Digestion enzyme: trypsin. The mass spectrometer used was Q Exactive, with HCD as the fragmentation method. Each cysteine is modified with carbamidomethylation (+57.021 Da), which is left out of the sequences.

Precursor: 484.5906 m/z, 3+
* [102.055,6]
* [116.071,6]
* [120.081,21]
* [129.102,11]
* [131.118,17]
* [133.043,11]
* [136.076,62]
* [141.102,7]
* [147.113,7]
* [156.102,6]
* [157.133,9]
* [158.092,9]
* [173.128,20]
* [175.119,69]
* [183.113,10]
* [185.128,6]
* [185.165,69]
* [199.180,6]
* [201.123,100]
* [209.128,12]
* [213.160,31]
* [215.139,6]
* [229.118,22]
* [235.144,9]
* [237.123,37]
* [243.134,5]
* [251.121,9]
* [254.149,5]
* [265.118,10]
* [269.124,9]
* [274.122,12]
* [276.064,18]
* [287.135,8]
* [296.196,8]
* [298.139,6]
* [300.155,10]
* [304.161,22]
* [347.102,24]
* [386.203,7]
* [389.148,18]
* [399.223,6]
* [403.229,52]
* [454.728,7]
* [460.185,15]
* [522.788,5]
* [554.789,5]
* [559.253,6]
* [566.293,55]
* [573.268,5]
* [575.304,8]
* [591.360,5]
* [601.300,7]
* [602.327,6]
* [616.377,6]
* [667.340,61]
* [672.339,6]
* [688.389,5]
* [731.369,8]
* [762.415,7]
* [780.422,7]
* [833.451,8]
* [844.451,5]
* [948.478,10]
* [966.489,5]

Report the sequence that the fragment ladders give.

For precursor m/z 484.5906 and charge 3+: neutral mass 1450.750 Da.

y series from the C-terminal end, starting value H2O + H+ (19.018):
y1 175.119: +156.101 = R
y2 304.161: +129.042 = E
y3 403.229: +99.068 = V
y4 566.293: +163.064 = Y
y5 667.340: +101.047 = T
y6 780.422: +113.082 = L/I
y 966.489: +186.067 = a gap (could be W, or A + D, or E + G, in either order)
Gap from the last y ion to MH+: 485.27 = residues not identified by this step

b series read N-terminus first; origin at a proton (1.007):
b2 213.160: +212.153 = a gap (could be L/I + V, in either order)
b 601.300: +388.140 = residues not identified by this step
b 672.339: +71.039 = A

From b 213.160, y 966.489 and the neutral mass: 273.12 = a gap (could be C(+57.02) + L/I, or S + W, in either order)
From b 601.300, y 966.489 and the neutral mass: 115.02 = D

Partial sequence: <gap 212.153><gap 273.12>DALTYVER. L is written for L/I.

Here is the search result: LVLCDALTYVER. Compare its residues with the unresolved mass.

212.153 Da is LV, whose residues add up to 212.152.
273.12 Da is LC[+57.0215], whose residues add up to 273.115.
Calculated mass 1450.749 Da; observed 1450.750 Da.

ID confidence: 0.99
Fragment matches:
m/z 201.123: internal VE-CO
m/z 185.165: a2
m/z 175.119: y1
m/z 136.076: imm(Y)
m/z 667.340: y5
m/z 566.293: y4
m/z 403.229: y3
m/z 237.123: internal TY-CO
m/z 213.160: b2
m/z 347.102: internal CDA
m/z 229.118: internal VE
m/z 304.161: y2
m/z 389.148: internal LCD
m/z 276.064: internal CD
m/z 460.185: internal LCDA
m/z 274.122: internal LC
m/z 133.043: imm(C(cam))
m/z 300.155: internal DAL
m/z 948.478: y8-H2O
m/z 265.118: internal TY
m/z 158.092: y1-NH3
m/z 157.133: internal AL-CO
m/z 833.451: y7-H2O
m/z 287.135: y2-NH3
m/z 780.422: y6
m/z 762.415: y6-H2O
m/z 386.203: y3-NH3
m/z 601.300: b5
m/z 672.339: b6
m/z 215.139: internal LT
m/z 102.055: imm(E)
m/z 185.128: internal AL
m/z 966.489: y8